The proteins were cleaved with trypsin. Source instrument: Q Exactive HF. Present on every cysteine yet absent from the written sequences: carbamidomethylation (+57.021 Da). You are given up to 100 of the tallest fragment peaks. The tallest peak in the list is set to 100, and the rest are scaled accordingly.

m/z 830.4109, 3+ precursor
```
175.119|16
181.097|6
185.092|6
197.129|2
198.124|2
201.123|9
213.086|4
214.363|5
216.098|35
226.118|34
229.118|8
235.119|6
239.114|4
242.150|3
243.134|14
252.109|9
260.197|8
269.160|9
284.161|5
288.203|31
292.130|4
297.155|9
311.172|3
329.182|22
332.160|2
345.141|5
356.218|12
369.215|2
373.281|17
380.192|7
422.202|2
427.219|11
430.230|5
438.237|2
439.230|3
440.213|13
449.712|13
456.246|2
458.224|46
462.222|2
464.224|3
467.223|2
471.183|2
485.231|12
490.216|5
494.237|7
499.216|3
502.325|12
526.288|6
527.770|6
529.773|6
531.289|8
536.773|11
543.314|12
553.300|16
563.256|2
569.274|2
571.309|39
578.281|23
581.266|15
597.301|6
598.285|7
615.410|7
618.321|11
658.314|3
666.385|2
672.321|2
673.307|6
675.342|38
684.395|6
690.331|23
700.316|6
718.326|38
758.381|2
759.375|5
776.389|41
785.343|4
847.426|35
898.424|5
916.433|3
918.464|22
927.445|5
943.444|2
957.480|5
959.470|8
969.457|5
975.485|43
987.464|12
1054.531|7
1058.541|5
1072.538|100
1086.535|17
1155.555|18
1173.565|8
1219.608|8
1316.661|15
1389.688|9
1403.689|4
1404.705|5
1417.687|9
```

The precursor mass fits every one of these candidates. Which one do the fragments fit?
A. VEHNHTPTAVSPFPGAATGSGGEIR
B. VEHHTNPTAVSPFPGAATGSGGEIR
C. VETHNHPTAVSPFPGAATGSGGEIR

The answer is C.

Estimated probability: 99%
Fragment matches:
* 175.119 = y1
* 185.092 = SP internal
* 201.123 = a2
* 226.118 = PGA internal
* 229.118 = b2
* 235.119 = HP internal
* 239.114 = TH internal
* 243.134 = EI internal
* 252.109 = HN internal
* 284.161 = VSP internal
* 288.203 = y2
* 297.155 = PGAA internal
* 332.160 = SPF internal
* 369.215 = PTAV internal
* 439.230 = a4
* 449.712 = b8-H2O++
* 456.246 = PTAVS internal
* 467.223 = b4
* 485.231 = b9-H2O++
* 490.216 = THNH internal
* 494.237 = b9++
* 527.770 = y12-H2O++
* 531.289 = y5
* 536.773 = y12++
* 553.300 = PTAVSP internal
* 563.256 = b5-H2O
* 578.281 = b11-H2O++
* 581.266 = b5
* 618.321 = y6
* 658.314 = y7-NH3
* 675.342 = y7
* 690.331 = a6
* 700.316 = b6-H2O
* 718.326 = b6
* 758.381 = y8-H2O
* 776.389 = y8
* 847.426 = y9
* 898.424 = b8-H2O
* 916.433 = b8
* 918.464 = y10
* 927.445 = b19-H2O++
* 957.480 = y11-H2O
* 959.470 = a9
* 969.457 = b9-H2O
* 975.485 = y11
* 987.464 = b9
* 1054.531 = y12-H2O
* 1058.541 = a10
* 1072.538 = y12
* 1086.535 = b10
* 1155.555 = b11-H2O
* 1173.565 = b11
* 1219.608 = y13
* 1316.661 = y14
* 1389.688 = a13
* 1403.689 = y15
* 1417.687 = b13